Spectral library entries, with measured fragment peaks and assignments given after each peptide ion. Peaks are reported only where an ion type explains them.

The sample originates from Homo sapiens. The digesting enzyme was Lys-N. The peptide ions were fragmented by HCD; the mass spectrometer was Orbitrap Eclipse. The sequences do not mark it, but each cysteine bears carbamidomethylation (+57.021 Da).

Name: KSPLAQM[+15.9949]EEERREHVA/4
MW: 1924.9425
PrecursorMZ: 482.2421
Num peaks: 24
157.0963 112 b3++
171.1122 111 y2-H2O
198.1237 170 b2-H2O
216.1336 113 b2
282.1812 123 int PLA
298.1758 121 int SPL
384.2159 212 y6++
409.2382 120 b4-NH3
426.2713 399 b4
448.7369 183 y7++
497.3115 175 b5
513.2601 156 y8++
568.7723 177 y9-H2O++
570.9425 288 y14+++
577.7783 644 y9++
619.3000 999 y10-CH4SO++
651.2965 475 y10++
683.3267 380 y11-CH4SO++
706.8113 506 y11-NH3++
715.3268 226 y11++
718.8451 663 y12-CH4SO++
750.8446 423 y12++
798.8785 139 y13-NH3++
807.3904 269 y13++
Estimated confidence: 99%